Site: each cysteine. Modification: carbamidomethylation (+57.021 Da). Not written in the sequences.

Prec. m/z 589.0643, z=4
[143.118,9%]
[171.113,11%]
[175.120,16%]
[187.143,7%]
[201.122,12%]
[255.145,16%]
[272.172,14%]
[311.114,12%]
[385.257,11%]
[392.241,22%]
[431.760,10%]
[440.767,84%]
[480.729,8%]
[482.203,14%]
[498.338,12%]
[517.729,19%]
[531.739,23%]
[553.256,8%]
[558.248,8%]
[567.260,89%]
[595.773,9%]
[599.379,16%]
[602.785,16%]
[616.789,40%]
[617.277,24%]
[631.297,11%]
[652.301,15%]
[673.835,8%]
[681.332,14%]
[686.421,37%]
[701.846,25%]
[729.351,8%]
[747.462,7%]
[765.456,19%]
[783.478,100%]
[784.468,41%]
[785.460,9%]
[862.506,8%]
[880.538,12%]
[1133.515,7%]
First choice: M[+15.9949]HKEEHEVAVLGPPPSTILPR (highly likely)
Formula: C104H169N29O31S; Calculated monoisotopic mass: 2352.2260 Da; Precursor error: +0.9 ppm; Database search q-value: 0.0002; Neutral mass: 2352.228 Da; Residues whose order the peaks leave open: M1-P13
Peak annotations:
143.118,int(VA-CO)
171.113,int(VA)
175.120,y1
255.145,y2-NH3
272.172,y2
385.257,y3
392.241,y7^2+
431.760,y8-H2O^2+
440.767,y8^2+
498.338,y4
599.379,y5
686.421,y6
765.456,y7-H2O
783.478,y7
862.506,y8-H2O
880.538,y8

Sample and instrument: This sample is of Homo sapiens origin. Sample conditions: material: seminal plasma; clinical group: healthy normozoospermic fertile. The digestion used trypsin. These spectra were measured on Q Exactive HF.